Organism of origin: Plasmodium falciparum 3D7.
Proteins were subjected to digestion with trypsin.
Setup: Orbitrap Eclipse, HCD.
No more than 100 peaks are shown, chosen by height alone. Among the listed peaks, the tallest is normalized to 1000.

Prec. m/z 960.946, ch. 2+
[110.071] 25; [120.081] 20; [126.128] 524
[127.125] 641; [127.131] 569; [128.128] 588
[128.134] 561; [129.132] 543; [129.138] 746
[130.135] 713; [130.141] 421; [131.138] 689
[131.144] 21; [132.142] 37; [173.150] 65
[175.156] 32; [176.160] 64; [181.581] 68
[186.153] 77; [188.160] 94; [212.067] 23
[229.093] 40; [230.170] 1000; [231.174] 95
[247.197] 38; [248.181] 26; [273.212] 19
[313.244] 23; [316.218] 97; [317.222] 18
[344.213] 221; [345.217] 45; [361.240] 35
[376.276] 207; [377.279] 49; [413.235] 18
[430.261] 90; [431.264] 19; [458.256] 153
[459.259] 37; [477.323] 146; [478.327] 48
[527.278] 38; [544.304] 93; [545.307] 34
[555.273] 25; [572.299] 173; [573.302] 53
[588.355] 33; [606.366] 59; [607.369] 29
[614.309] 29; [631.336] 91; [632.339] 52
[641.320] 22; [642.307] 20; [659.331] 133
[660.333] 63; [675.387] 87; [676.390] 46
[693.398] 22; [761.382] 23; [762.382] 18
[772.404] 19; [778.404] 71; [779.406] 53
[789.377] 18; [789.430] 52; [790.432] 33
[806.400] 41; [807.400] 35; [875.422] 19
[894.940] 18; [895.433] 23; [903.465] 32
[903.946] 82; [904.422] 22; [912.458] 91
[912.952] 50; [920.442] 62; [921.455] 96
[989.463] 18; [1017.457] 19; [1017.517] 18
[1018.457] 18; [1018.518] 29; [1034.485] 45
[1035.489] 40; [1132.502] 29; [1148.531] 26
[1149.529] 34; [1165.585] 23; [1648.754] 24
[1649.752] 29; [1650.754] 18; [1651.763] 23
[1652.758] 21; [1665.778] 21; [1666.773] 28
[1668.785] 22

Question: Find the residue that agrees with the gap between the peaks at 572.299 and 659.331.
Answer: A residue mass of 87.032, that of serine (S), matches the observed gap of 87.032.

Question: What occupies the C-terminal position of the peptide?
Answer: Lysine, symbol K.

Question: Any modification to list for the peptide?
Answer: Yep: a TMT 6/10/11-plex tag on the N-terminus, phosphorylation on S9 and a TMT 6/10/11-plex tag on K12.

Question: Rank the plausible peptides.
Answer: [TMT6plex]-NNNSFNNNS[Phospho]ETK[TMT6plex]
Conf.: 0.99
Also possible: nothing close

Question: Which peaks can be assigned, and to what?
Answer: 376.276 y1, 477.323 y2, 606.366 y3, 344.213 b1, 458.256 b2, 572.299 b3, 659.331 b4, 806.400 b5, 920.442 b6, 1034.485 b7, 1148.531 b8, 588.355 y3-H2O, 675.387 y4-H3PO4, 789.430 y5-H3PO4, 903.465 y6-H3PO4, 1017.517 y7-H3PO4, 555.273 b3-NH3, 641.320 b4-H2O, 642.307 b4-NH3, 789.377 b5-NH3, 1017.457 b7-NH3, 316.218 a1, 430.261 a2, 544.304 a3, 631.336 a4, 778.404 a5, 120.081 imm. F, 230.170 cleaved tag, 126.128 tag reporter, 127.125 tag reporter, 127.131 tag reporter, 128.128 tag reporter, 128.134 tag reporter, 129.132 tag reporter, 129.138 tag reporter, 130.135 tag reporter, 130.141 tag reporter, 131.138 tag reporter, 131.144 tag reporter, 132.142 tag reporter iso1, 231.174 cleaved tag iso1, 317.222 a1 iso1, 345.217 b1 iso1, 377.279 y1 iso1, 431.264 a2 iso1, 459.259 b2 iso1, 478.327 y2 iso1, 545.307 a3 iso1, 573.302 b3 iso1, 607.369 y3 iso1, 632.339 a4 iso1, 660.333 b4 iso1, 676.390 y4-H3PO4 iso1, 779.406 a5 iso1, 790.432 y5-H3PO4 iso1, 807.400 b5 iso1, 1018.457 b7-NH3 iso1, 1035.489 b7 iso1, 1149.529 b8 iso1

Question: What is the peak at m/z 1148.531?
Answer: At m/z 1148.531: b8, corresponding to the first 8 residues (NNNSFNNN), charge 1+.

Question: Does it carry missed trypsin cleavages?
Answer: No site was missed.

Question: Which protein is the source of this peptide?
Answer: RING-type E3 ubiquitin transferase (PF3D7_1233600, Q8I586), residues 3559 to 3570.

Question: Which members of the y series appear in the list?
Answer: y1, y2 and y3.